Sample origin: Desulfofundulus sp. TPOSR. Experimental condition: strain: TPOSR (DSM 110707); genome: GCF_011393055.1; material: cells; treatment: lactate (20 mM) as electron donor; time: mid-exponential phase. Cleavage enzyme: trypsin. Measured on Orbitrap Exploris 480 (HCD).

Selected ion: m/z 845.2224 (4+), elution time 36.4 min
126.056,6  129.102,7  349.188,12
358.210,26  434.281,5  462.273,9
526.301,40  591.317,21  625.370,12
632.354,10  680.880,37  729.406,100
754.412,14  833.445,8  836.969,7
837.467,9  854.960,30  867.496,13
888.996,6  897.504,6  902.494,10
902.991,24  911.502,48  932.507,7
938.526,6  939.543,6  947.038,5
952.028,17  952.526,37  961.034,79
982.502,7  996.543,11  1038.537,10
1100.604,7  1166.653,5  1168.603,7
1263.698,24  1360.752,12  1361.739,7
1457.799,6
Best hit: QGNKLVLSVGYSHPVEIVPPPGLEIEVPAPNK
Match confidence: high
Modified residues: none; Molecular formula: C155H249N39O45; Mass error: +6.2 ppm; Explained intensity: 85%; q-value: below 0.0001; Observed mass: 3376.860 Da
Annotated peaks: y1-H2O 129.102 | internal PPPG 349.188 | y3 358.210 | internal PPPGL 462.273 | y5 526.301 | internal PPPGLE 591.317 | y6 625.370 | y12 2+ 632.354 | y13 2+ 680.880 | y14 2+ 729.406 | y7 754.412 | b16 2+ 854.960 | y8 867.496 | b17-H2O 2+ 902.494 | b17-NH3 2+ 902.991 | b17 2+ 911.502 | b18-H2O 2+ 952.028 | b18-NH3 2+ 952.526 | b18 2+ 961.034 | y9 996.543 | y11 1166.653 | y12 1263.698 | y13 1360.752 | y14 1457.799